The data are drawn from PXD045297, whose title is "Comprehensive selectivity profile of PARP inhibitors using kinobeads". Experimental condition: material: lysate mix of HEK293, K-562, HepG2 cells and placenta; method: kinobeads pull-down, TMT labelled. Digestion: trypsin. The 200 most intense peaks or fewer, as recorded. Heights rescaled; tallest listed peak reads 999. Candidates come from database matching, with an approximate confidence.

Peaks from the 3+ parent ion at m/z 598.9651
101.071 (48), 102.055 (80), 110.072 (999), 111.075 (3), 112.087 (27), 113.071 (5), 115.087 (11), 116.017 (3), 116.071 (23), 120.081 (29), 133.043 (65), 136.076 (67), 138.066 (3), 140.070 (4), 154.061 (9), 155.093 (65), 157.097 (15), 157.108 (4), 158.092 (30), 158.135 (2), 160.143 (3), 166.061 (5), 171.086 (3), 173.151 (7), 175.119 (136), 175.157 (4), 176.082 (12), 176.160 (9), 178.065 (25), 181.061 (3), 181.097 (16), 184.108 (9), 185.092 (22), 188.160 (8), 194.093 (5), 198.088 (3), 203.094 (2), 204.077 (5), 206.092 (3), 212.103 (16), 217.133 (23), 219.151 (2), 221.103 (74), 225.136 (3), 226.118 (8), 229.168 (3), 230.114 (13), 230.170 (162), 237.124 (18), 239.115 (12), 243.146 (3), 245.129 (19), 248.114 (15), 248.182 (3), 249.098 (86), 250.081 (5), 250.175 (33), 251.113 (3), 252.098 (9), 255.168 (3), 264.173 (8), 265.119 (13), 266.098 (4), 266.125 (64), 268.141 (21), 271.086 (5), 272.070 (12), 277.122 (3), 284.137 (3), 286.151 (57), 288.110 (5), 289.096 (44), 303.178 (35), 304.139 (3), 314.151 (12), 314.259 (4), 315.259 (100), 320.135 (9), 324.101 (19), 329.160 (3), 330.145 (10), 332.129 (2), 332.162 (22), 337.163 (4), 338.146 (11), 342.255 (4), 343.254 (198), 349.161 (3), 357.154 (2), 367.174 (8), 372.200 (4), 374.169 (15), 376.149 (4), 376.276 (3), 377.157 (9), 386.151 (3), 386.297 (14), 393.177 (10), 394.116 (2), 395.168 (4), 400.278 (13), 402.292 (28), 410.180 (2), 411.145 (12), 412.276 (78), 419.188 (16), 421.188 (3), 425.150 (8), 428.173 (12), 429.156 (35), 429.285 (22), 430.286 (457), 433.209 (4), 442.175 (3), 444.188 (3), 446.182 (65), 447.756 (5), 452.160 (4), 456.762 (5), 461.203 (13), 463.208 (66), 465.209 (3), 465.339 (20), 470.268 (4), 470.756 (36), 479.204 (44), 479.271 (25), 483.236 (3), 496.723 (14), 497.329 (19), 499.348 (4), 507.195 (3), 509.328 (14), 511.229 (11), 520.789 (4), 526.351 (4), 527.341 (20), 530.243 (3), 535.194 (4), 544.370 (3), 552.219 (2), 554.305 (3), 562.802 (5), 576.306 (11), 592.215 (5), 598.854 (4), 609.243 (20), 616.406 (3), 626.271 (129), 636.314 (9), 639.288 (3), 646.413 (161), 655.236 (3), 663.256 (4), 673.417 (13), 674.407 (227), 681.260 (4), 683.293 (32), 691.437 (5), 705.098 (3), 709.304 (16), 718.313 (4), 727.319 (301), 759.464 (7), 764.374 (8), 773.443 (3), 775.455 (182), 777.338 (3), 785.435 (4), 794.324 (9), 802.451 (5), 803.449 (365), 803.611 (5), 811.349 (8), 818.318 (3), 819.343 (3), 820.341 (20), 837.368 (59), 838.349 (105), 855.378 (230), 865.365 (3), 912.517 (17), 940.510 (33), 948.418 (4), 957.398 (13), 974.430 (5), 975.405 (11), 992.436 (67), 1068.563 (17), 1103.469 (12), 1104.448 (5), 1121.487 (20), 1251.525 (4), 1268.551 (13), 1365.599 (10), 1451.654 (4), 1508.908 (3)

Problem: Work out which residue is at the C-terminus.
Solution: Arginine, i.e. R.

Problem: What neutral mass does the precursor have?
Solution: The neutral mass is 1793.873 Da, from (m/z − 1.00728) × 3.

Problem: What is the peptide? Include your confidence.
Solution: (+229.16)-ISPFEHQTYC(+57.02)QR (prob. 0.99)

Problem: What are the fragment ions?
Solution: 175.119 y1+, 303.178 y2+, 463.208 y3+, 626.271 y4+, 727.319 y5+, 855.378 y6+, 992.436 y7+, 496.723 y7++, 1121.487 y8+, 1268.551 y9+, 1365.599 y10+, 343.254 b1+, 430.286 b2+, 527.341 b3+, 674.407 b4+, 803.449 b5+, 940.510 b6+, 470.756 b6++, 1068.563 b7+, 157.108 y1-H2O+, 158.092 y1-NH3+, 286.151 y2-NH3+, 446.182 y3-NH3+, 609.243 y4-NH3+, 709.304 y5-H2O+, 837.368 y6-H2O+, 838.349 y6-NH3+, 419.188 y6-H2O++, 974.430 y7-H2O+, 975.405 y7-NH3+, 1103.469 y8-H2O+, 1104.448 y8-NH3+, 1251.525 y9-NH3+, 718.313 y11-NH3++, 412.276 b2-H2O+, 509.328 b3-H2O+, 785.435 b5-H2O+, 576.306 b8-H2O++, 315.259 a1+, 402.292 a2+, 499.348 a3+, 646.413 a4+, 775.455 a5+, 912.517 a6+, 157.097 SP-CO internal, 185.092 SP internal, 212.103 QT-H2O internal, 217.133 PF-CO internal, 230.114 QT internal, 237.124 TY-CO internal, 245.129 PF internal, 265.119 TY internal, 266.125 HQ internal, 289.096 C(+57.02)Q internal, 314.151 SPF-H2O internal, 324.101 YC(+57.02) internal, 332.162 SPF internal, 349.161 HQT-H2O internal, 367.174 HQT internal, 374.169 PFE internal, 377.157 EHQ-H2O internal, 393.177 QTY internal, 395.168 EHQ internal, 425.150 TYC(+57.02) internal, 452.160 YC(+57.02)Q internal, 461.203 SPFE internal, 511.229 PFEH internal, 639.288 PFEHQ internal, 101.071 imm(Q), 102.055 imm(E), 110.072 imm(H), 112.087 imm(R-NH3), 120.081 imm(F), 133.043 imm(C(cam)), 136.076 imm(Y), 230.170 cleaved tag, 111.075 imm(H) M+1

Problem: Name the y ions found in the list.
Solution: y1, y2, y3, y4, y5, y6, y7, y8, y9 and y10.